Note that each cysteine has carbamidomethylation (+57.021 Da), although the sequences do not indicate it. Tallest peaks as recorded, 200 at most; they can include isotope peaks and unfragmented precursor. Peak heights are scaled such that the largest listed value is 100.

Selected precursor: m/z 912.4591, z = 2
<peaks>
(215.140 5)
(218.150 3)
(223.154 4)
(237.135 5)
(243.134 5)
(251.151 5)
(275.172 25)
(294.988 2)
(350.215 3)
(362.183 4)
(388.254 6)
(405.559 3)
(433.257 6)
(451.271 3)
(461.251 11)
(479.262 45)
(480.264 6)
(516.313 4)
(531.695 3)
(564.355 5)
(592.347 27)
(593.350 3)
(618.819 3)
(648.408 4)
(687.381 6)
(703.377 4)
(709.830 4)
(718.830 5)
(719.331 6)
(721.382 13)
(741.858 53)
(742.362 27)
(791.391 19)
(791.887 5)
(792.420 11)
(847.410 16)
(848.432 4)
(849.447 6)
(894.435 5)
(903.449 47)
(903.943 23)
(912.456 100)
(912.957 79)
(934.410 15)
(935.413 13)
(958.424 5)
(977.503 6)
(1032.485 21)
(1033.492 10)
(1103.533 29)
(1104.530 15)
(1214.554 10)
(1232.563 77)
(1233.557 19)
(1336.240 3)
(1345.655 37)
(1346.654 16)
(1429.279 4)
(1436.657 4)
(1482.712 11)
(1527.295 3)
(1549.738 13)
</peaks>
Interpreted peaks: {"912.456": "prec++", "912.957": "prec++ isotope", "1232.563": "y12", "741.858": "y14++", "903.449": "prec-H2O++", "479.262": "b4", "1345.655": "y13", "1103.533": "y11", "592.347": "b5", "742.362": "y14++ isotope", "275.172": "y3", "903.943": "prec-H2O++ isotope", "1032.485": "y10", "791.391": "y15++", "1233.557": "y12 isotope", "1346.654": "y13 isotope", "847.410": "y8", "1104.530": "y11 isotope", "721.382": "b6", "1549.738": "b14", "461.251": "b4-H2O", "792.420": "b7", "1482.712": "y14", "1033.492": "y10 isotope", "388.254": "y4", "719.331": "b13++ isotope", "687.381": "y7", "977.503": "b9", "480.264": "b4 isotope", "849.447": "b8", "237.135": "int VH", "958.424": "y9-NH3", "243.134": "b2", "251.151": "int HL", "215.140": "a2", "718.830": "b13++", "791.887": "y15++ isotope", "709.830": "b13-H2O++", "703.377": "b6-H2O", "516.313": "y5", "1436.657": "b13", "223.154": "int HL-CO", "593.350": "b5 isotope", "218.150": "y2"}
Sequences that fit:
* EIVHLQ[Deamidated]AGQCGNQIGAK, 50%
* EIVHIQ[Deamidated]AGQCGNQIGAK, 50%
Neutral mass: 1822.904 Da

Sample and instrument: Species sampled: Homo sapiens. Human cell lysate tryptic digest; online SCX (homemade column, salt steps 5–500 mM plus flow-through) to trap to 50 cm EASY-Spray C18 RP UHPLC, or 1D RP gradients 45–600 min; Q Exactive DDA. Enzyme used for proteolysis: trypsin. Method used for fragmentation: HCD.